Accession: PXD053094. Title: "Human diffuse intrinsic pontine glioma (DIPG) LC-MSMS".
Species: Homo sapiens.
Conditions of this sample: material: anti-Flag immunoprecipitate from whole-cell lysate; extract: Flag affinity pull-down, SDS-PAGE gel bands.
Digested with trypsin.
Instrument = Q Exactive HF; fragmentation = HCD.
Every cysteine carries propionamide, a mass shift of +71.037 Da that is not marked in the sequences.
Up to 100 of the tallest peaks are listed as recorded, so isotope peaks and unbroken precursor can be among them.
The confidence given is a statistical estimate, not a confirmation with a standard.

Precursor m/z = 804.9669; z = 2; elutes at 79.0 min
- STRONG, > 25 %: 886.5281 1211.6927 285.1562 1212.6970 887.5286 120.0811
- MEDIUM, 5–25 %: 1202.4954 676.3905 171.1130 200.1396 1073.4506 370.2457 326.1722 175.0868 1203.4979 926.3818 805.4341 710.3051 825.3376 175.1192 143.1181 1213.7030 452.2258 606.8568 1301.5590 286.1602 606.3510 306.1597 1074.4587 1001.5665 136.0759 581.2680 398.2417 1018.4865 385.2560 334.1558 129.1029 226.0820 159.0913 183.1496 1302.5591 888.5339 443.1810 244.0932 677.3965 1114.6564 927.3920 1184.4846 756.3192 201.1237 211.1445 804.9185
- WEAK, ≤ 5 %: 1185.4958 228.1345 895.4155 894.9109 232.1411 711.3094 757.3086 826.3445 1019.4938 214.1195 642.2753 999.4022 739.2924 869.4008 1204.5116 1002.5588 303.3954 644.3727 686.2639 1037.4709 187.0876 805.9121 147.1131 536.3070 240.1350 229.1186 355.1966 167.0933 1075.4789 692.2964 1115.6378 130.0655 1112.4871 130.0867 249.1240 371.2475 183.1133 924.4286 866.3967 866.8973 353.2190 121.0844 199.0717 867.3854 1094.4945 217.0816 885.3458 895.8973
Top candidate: AVNIPLDPLPGHPLR
P(correct): 99%
PTMs: none
Molecular formula: C74H121N21O19
Matched intensity: 57%
Cleavages seen: 7 of 14
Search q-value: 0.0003
Species: Homo sapiens
Order not shown by the fragments: A1-V2, P5-D7, P8-L9, P10-H12, P13-L14
Identified fragments: 143.1181 [a2] | 171.1130 [b2] | 175.1192 [y1] | 183.1496 [internal IP-CO] | 200.1396 [internal NI-CO] | 201.1237 [internal LD-CO] | 211.1445 [internal IP] | 214.1195 [internal VN] | 228.1345 [internal NI] | 229.1186 [internal LD] | 285.1562 [b3] | 286.1602 [b3 isotope] | 326.1722 [internal PLD] | 370.2457 [a4] | 371.2475 [a4 isotope] | 385.2560 [y3] | 398.2417 [b4] | 536.3070 [internal PLDPL] | 606.3510 [y11++] | 606.8568 [y11++ isotope] | 676.3905 [y6] | 677.3965 [y6 isotope] | 886.5281 [y8] | 887.5286 [y8 isotope] | 888.5339 [y8 2nd isotope] | 1211.6927 [y11] | 1212.6970 [y11 isotope] | 1213.7030 [y11 2nd isotope]